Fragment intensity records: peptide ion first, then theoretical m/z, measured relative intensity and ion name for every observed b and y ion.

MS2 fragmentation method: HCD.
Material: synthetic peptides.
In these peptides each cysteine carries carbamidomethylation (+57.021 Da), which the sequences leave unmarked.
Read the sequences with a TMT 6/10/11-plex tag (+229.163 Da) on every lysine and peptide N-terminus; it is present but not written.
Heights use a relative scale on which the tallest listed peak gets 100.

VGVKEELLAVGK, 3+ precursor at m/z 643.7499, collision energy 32
329.239|17.0% (b1)
376.276|7.0% (y1)
386.260|4.0% (b2)
421.797|7.0% (b4^2+)
433.297|52.0% (y2)
485.328|4.0% (b3)
486.318|21.0% (b5^2+)
532.366|44.0% (y3)
550.839|61.0% (b6^2+)
603.403|52.0% (y4)
607.381|78.0% (b7^2+)
663.924|100.0% (b8^2+)
699.442|91.0% (b9^2+)
716.487|30.0% (y5)
722.961|10.0% (y9^2+)
748.976|52.0% (b10^2+)
772.495|4.0% (y10^2+)
777.487|7.0% (b11^2+)
801.006|40.0% (y11^2+)
829.571|17.0% (y6)
958.613|8.0% (y7)
1087.656|3.0% (y8)
1100.672|2.0% (b6)
1213.756|2.0% (b7)
1326.840|3.0% (b8)
1397.877|2.0% (b9)
1496.945|2.0% (b10)

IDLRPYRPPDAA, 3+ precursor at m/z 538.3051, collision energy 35
161.092|16.7% (y2)
343.254|23.8% (b1)
364.237|100.0% (b4^2+)
373.172|4.8% (y4)
443.725|7.1% (y8^2+)
470.225|35.7% (y5)
494.295|14.3% (b6^2+)
521.775|85.8% (y9^2+)
571.365|71.5% (b3)
626.326|7.1% (y6)
635.831|9.5% (y11^2+)
669.398|4.8% (b9^2+)
886.442|59.5% (y8)

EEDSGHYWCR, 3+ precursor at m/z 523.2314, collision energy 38
175.119|26.0% (y1)
335.150|17.0% (y2)
359.213|10.0% (b1)
411.179|29.0% (y5^2+)
439.690|4.0% (y6^2+)
442.701|23.0% (b6^2+)
483.206|13.0% (y7^2+)
488.255|13.0% (b2)
521.229|68.0% (y3)
524.233|7.0% (b7^2+)
540.719|1.0% (y8^2+)
603.282|61.0% (b3)
684.292|100.0% (y4)
690.314|22.0% (b4)
697.288|1.0% (b9^2+)
747.336|93.0% (b5)
821.351|6.0% (y5)
878.373|4.0% (y6)
884.395|5.0% (b6)
965.405|2.0% (y7)
1209.474|1.0% (y9)

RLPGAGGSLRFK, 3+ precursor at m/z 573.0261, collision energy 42
193.639|5.0% (b1^2+)
376.276|100.0% (y1)
386.271|73.0% (b1)
419.758|7.0% (b7^2+)
463.274|10.0% (b8^2+)
499.355|7.0% (b2)
523.344|77.0% (y2)
597.867|16.0% (b10^2+)
609.861|84.0% (y10^2+)
666.404|42.0% (y11^2+)
671.401|10.0% (b11^2+)
781.488|95.0% (b6)
838.510|7.0% (b7)
993.604|7.0% (y7)
1218.716|17.0% (y10)